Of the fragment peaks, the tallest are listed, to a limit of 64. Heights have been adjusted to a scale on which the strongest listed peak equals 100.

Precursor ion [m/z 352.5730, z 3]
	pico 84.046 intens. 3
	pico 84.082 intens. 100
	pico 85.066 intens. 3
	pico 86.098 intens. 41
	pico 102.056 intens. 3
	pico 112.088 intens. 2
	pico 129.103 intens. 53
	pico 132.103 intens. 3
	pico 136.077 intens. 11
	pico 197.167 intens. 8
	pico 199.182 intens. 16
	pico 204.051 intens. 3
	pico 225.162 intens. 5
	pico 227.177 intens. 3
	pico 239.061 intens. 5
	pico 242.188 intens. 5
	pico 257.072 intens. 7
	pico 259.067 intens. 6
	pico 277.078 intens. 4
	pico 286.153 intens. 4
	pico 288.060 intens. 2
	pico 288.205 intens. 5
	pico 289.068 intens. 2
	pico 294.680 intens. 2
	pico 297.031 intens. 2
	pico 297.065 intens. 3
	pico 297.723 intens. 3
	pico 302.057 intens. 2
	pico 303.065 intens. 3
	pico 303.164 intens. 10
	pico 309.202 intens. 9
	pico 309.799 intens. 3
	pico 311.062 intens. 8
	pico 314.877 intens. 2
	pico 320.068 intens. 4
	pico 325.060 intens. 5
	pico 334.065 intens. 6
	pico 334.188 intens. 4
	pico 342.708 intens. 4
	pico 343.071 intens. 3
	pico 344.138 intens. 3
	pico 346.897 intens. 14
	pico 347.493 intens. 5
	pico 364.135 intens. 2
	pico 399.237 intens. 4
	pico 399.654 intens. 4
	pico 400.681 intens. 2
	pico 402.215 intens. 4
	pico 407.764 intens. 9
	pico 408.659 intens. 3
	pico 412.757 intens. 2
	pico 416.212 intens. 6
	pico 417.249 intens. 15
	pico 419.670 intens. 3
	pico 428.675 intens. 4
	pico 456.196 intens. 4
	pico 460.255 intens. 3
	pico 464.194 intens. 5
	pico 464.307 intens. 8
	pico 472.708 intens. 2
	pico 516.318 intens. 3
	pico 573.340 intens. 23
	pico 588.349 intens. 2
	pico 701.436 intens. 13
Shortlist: {"KLIKGVERL": "almost certain, 99%"}
PTMs: none; Formula: C48H90N14O12; Monoisotopic mass: 1054.6863 Da; Bond coverage: 8 of 8; Order taken from the database: none
Ion assignments: imm. E-H2O (84.046), imm. K-NH3 (84.082), imm. L/I (86.098), imm. E (102.056), imm. R-NH3 (112.088), y_1 (132.103), b_2-NH3 (225.162), b_2 (242.188), y_2 (288.205), y_6-NH3++ (342.708), precursor-NH3+++ (346.897), y_3-H2O (399.237), y_7++ (407.764), y_3 (417.249), y_8++ (464.307), y_4 (516.318), y_5 (573.340), y_6 (701.436)

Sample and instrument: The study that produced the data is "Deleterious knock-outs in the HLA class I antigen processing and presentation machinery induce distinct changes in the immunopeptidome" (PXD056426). The sample comes from Homo sapiens. Recorded for this sample: strain: HAP1; material: cultured cells; extract: HLA class I immunopeptides (W6/32 immunoprecipitation). The peptides went into the measurement without being digested by a protease. How were the spectra acquired? On Q Exactive HF, using HCD.